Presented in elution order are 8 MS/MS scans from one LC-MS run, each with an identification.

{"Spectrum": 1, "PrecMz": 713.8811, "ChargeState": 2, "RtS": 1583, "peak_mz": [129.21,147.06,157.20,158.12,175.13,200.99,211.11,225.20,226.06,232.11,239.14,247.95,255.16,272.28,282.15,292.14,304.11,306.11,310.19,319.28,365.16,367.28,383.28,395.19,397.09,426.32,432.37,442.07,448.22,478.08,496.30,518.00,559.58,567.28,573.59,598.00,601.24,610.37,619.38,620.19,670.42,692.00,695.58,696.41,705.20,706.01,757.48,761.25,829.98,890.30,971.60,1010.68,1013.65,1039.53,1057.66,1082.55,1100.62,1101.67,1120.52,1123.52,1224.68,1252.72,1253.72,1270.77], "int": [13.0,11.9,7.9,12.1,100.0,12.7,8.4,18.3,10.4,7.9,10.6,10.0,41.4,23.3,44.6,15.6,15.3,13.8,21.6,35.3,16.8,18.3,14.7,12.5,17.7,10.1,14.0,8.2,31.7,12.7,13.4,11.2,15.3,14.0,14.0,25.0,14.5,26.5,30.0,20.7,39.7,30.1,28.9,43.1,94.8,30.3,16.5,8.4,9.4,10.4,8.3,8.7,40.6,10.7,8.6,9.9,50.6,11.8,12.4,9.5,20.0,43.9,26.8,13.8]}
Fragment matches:
- 175.13: y1 +R
- 304.11: y2 +E
- 670.42: y6
- 559.58: y10^2
- 310.19: b3 +ATH
- 397.09: b4 +S
- 601.24: b6 +GF
- 757.48: b7 +R
- 1010.68: b10 +PGV
- 1123.52: b11 +L
- 1252.72: b12 +E
- 157.20: y1-18
- 158.12: y1-17
- 1100.62: y10-17
- 292.14: b3-18
- 282.15: a3
- 426.32: a5
- 1224.68: a12
- 705.20: p-18^2
- 1101.67: y10-17 isotope
- 1253.72: b12 isotope
Possible peptides:
1. ATHSGFRPGVLER	99%

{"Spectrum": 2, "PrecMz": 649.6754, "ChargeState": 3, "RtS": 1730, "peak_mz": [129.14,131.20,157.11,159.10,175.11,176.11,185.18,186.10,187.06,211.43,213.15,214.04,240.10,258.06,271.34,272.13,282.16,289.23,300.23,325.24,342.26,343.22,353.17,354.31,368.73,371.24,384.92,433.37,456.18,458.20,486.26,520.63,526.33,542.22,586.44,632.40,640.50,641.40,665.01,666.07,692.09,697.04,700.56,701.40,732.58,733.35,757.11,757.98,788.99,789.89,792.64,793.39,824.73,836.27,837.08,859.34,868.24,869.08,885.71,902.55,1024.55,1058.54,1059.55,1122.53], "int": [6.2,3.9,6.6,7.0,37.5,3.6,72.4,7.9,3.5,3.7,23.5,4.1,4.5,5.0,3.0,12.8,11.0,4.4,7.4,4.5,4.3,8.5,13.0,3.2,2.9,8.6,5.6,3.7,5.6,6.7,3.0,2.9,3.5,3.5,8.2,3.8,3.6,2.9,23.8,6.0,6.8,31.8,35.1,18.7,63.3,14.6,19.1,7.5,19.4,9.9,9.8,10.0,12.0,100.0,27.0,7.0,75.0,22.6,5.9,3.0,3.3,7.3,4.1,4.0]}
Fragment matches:
- 175.11: y1 +R
- 458.20: y4 +PAD
- 586.44: y5 +K
- 1122.53: y9
- 697.04: y12^2 +GGR
- 732.58: y13^2 +A
- 788.99: y14^2 +I
- 824.73: y15^2 +A
- 868.24: y16^2 +S
- 213.15: b2 +LV
- 300.23: b3 +S
- 371.24: b4 +A
- 157.11: y1-18
- 282.16: b3-18
- 353.17: b4-18
- 185.18: a2
- 272.13: a3 or y2-18
- 343.22: y3-18 or a4
- 354.31: b4-18 isotope
Possible peptides:
1. LVSAIAGGRPM(+15.99)YEKPADR	99%

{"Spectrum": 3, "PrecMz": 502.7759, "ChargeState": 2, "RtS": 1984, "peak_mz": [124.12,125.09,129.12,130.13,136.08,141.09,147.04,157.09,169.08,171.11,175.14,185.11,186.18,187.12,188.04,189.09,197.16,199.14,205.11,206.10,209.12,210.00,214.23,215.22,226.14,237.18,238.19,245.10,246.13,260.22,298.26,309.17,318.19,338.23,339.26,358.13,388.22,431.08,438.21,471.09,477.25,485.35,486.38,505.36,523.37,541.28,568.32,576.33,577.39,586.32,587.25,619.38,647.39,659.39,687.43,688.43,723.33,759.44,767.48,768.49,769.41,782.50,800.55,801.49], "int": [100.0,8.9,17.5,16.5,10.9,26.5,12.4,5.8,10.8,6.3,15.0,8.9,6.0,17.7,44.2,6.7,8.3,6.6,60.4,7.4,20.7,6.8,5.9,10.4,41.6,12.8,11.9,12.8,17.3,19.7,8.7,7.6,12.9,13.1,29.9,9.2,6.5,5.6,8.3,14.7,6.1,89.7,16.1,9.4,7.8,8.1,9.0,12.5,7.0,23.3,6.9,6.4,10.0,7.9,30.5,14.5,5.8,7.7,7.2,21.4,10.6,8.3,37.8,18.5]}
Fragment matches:
- 147.04: y1 +K
- 260.22: y2 +L
- 388.22: y3 +Q
- 485.35: y4 +P
- 586.32: y5 +T
- 687.43: y6 +T
- 800.55: y7 +L
- 205.11: b2 +GM(+15.99)
- 318.19: b3 +L
- 129.12: y1-18
- 782.50: y7-18
- 187.12: b2-18
- 486.38: y4 isotope
- 587.25: y5 isotope
- 688.43: y6 isotope
- 801.49: y7 isotope
Possible peptides:
1. GM(+15.99)LTTPQLK	99%

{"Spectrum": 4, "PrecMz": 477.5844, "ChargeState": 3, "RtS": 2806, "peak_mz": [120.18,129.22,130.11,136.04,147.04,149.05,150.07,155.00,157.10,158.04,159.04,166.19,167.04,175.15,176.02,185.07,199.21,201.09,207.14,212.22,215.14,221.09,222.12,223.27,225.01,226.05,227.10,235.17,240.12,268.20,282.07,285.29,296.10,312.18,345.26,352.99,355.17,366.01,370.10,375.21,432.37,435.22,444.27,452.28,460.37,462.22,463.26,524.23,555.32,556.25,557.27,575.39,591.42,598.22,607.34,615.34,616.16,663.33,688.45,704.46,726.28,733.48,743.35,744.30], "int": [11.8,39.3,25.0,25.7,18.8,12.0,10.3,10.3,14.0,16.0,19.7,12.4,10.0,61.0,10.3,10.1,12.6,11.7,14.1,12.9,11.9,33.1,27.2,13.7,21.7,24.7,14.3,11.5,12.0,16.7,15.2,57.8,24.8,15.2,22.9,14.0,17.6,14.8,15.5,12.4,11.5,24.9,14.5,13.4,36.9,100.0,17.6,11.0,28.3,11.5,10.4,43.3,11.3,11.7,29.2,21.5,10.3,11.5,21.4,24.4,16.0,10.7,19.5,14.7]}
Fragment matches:
- 175.15: y1 +R
- 375.21: y3 +SL
- 462.22: y4 +S
- 575.39: y5 +L
- 688.45: y6 +L
- 452.28: b4
- 615.34: b5 +Y
- 743.35: b6 +Q
- 157.10: y1-18
- 444.27: y4-18
- 598.22: b5-17
- 435.22: b4-17 or y11^3
- 136.04: immonium Y
- 463.26: y4 isotope
- 616.16: b5 isotope
Possible peptides:
1. QGHEYQLLSSLR	99%

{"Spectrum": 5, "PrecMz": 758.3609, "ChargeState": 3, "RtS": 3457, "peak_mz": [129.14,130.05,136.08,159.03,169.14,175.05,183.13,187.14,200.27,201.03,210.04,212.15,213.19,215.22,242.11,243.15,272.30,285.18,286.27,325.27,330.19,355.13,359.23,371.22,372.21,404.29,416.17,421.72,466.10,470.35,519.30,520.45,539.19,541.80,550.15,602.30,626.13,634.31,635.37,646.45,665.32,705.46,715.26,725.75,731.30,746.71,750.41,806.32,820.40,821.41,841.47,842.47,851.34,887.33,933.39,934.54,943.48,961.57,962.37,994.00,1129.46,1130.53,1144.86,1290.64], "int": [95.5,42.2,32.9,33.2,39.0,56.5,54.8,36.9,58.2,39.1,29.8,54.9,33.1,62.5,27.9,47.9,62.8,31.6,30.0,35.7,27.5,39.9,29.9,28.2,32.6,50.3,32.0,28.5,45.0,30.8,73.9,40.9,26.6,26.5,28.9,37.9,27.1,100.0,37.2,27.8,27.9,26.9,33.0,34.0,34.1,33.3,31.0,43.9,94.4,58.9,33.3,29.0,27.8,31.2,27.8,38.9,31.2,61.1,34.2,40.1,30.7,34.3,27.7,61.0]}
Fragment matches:
- 175.05: y1 +R
- 404.29: y3 +QT
- 519.30: y4 +D
- 634.31: y5 +D
- 820.40: y6 +W
- 933.39: y7 +L
- 243.15: b2 +IE
- 371.22: b3 +Q
- 215.22: a2
- 159.03: immonium W
- 635.37: y5 isotope
- 821.41: y6 isotope
Possible peptides:
1. IEQLEKDASDPNLWDDQTR	99%

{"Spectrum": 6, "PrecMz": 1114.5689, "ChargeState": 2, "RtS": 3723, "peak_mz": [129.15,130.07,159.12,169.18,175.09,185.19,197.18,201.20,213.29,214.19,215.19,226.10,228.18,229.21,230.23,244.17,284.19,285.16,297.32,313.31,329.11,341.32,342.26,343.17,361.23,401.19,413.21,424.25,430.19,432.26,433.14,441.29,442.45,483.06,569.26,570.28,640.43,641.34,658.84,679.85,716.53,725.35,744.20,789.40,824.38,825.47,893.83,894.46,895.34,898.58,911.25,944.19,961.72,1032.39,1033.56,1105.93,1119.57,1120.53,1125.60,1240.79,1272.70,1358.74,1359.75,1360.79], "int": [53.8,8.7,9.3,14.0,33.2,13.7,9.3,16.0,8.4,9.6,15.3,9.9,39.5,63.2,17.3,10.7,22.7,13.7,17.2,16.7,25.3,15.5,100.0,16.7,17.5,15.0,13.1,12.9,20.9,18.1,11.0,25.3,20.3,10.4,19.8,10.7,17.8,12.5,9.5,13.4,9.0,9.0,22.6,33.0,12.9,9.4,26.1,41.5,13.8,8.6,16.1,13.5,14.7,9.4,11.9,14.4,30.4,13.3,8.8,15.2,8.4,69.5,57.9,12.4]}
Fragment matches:
- 175.09: y1 +R
- 789.40: y8
- 1032.39: y11 +ATA
- 1119.57: y12 +S
- 1358.74: y15 +PAA
- 679.85: y15^2
- 744.20: y16^2 +K
- 894.46: y18^2 +WD
- 944.19: y19^2 +V
- 229.21: b2 +DL
- 342.26: b3 +L
- 441.29: b4 +V
- 244.17: y2-18
- 430.19: y4-17
- 201.20: a2
- 413.21: a4
- 159.12: immonium W
- 1120.53: y12 isotope
- 1359.75: y15 isotope
Possible peptides:
1. DLLVWDKPAASATAPSGTGQSR	90%

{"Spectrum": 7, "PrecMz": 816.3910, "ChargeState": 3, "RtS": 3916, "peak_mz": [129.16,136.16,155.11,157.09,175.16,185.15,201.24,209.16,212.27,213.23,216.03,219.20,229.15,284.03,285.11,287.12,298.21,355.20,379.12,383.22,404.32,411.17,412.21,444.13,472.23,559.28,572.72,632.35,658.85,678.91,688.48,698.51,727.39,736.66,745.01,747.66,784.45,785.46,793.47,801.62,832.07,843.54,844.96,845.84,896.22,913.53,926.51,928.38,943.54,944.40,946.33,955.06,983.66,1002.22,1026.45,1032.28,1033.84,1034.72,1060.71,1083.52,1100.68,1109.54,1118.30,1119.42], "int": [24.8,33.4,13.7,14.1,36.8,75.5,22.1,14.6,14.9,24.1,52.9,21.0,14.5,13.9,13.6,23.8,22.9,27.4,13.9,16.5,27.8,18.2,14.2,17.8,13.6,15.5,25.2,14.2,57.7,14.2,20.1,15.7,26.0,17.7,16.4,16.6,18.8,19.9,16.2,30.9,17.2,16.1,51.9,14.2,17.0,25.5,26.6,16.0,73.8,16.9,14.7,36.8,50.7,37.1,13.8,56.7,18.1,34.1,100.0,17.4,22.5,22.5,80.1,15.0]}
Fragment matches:
- 175.16: y1 +R
- 559.28: y4 +EVR
- 658.85: y11^2
- 801.62: y14^2 +GID
- 844.96: y15^2 +S
- 926.51: y16^2 +Y
- 955.06: y17^2 +G
- 983.66: y18^2 +G
- 1032.28: y19^2 +P
- 688.48: y19^3
- 1060.71: y20^2 +G
- 1118.30: y21^2 +D
- 213.23: b2 +IV
- 157.09: y1-18
- 185.15: a2
- 136.16: immonium Y
Possible peptides:
1. IVDGPGGYSGIDGDEQWAAEVRR	99%

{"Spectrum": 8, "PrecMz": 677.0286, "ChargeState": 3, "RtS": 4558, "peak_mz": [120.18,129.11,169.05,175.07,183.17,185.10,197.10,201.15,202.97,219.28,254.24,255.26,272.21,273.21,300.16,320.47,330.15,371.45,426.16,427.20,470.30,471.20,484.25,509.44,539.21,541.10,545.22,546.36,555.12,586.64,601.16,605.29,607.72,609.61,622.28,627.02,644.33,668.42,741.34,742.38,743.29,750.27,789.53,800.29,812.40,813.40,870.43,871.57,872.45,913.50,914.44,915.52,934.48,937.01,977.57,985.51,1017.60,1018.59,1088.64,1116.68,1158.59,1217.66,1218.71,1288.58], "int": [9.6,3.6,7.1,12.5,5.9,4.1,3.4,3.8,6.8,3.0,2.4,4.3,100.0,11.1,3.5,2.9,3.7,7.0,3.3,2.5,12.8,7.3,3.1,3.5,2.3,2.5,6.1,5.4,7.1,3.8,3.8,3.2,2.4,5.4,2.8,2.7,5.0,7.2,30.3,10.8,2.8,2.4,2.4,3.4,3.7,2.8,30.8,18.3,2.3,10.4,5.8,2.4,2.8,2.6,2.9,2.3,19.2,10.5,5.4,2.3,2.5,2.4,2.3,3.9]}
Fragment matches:
- 175.07: y1 +R
- 272.21: y2 +P
- 545.22: y5 +GTD
- 644.33: y6 +V
- 741.34: y7 +P
- 812.40: y8 +A
- 913.50: y9 +T
- 484.25: b4
- 668.42: b6 +AL
- 870.43: b8 +SD
- 1017.60: b9 +F
- 509.44: b9^2
- 1116.68: b10 +V
- 1217.66: b11 +T
- 254.24: y2-18
- 470.30: y4-18
- 120.18: immonium F
- 742.38: y7 isotope
- 871.57: b8 isotope
- 914.44: y9 isotope
- 1018.59: b9 isotope
- 1218.71: b11 isotope
Possible peptides:
1. VRDIALSDFVTAPVGTDPR	99%

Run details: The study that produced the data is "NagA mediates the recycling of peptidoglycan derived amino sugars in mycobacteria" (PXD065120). The sample was taken from Mycolicibacterium smegmatis. Conditions of this sample: material: whole cells; medium: Middlebrook 7H9; time: mid-exponential phase (OD600 0.8); genotype: wild type. Enzymatic digestion was performed using trypsin. The instrument was Orbitrap Fusion. Fragment masses are of low resolution, good to about 0.5 m/z.